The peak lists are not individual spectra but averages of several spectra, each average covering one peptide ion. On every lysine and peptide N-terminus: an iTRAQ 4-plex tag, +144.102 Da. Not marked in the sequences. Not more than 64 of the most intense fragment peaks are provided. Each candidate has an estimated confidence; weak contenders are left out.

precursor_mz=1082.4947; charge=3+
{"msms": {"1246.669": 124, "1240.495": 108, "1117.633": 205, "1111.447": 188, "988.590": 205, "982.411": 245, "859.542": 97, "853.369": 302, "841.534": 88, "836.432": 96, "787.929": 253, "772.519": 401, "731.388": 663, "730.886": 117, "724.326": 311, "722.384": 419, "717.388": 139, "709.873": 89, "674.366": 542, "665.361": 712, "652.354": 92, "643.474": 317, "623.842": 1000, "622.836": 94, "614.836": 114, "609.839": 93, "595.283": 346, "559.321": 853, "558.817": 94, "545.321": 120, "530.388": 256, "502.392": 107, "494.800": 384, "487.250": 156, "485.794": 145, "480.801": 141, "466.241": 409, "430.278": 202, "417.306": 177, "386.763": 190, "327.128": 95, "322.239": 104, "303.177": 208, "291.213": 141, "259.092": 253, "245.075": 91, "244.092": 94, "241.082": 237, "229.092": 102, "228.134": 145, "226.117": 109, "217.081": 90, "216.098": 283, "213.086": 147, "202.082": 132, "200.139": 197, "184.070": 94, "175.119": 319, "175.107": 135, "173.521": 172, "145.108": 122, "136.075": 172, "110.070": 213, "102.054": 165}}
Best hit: KIIESEEETNINSDDEEEEEEYQR (almost certain)
Elemental formula: C128[13C]6H209N33[15N]2O58 | Theoretical neutral mass: 3244.4623 Da | Share of listed intensity explained: 84% | Stretches of unproven order: N12-D15
Peak labels: 175.12 -> y1, 303.18 -> y2, 466.24 -> y3, 595.28 -> y4, 724.33 -> y5, 853.37 -> y6, 982.41 -> y7, 1111.45 -> y8, 1240.50 -> y9, 417.31 -> b1, 530.39 -> b2, 643.47 -> b3, 322.24 -> b3^2, 772.52 -> b4, 386.76 -> b4^2, 859.54 -> b5, 430.28 -> b5^2, 988.59 -> b6, 494.80 -> b6^2, 1117.63 -> b7, 559.32 -> b7^2, 1246.67 -> b8, 623.84 -> b8^2, 674.37 -> b9^2, 731.39 -> b10^2, 787.93 -> b11^2, 841.53 -> b5-H2O, 485.79 -> b6-H2O^2, 614.84 -> b8-H2O^2, 665.36 -> b9-H2O^2, 722.38 -> b10-H2O^2, 836.43 -> b12-NH3^2, 502.39 -> a2, 184.07 -> int. NS-H2O, 200.14 -> int. NI-CO, 202.08 -> int. NS, 216.10 -> int. TN, 217.08 -> int. ES, 228.13 -> int. NI, 241.08 -> int. EE-H2O, 245.08 -> int. DE, 259.09 -> int. EE, 102.05 -> immonium E, 136.08 -> immonium Y, 145.11 -> tag ion

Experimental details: The sample was sourced from Plasmodium falciparum. Fragmentation: HCD.